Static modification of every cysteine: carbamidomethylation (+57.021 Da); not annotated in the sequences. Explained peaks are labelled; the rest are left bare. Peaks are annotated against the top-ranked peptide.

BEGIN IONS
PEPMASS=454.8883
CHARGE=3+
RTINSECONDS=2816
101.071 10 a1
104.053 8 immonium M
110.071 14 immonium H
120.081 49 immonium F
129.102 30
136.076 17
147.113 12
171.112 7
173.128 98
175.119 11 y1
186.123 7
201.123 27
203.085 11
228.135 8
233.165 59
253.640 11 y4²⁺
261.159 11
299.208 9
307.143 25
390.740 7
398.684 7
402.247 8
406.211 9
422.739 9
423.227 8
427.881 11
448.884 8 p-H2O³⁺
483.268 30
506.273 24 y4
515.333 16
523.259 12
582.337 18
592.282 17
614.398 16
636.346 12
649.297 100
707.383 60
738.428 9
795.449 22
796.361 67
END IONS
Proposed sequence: QEM[+15.9949]LTTHPSFR
Assignment confidence: possible, 60%
Probably co-isolated: LGGVVPNPR, charge 2, m/z 454.77; its peaks: b2 171.11, b3 228.14, y4 483.27, y5 582.34, y7 738.43, y8 795.45

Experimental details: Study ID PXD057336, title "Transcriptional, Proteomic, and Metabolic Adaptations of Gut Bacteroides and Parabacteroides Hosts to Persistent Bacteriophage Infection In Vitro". Digestion: trypsin. Data were collected with HCD fragmentation on Orbitrap Exploris 480.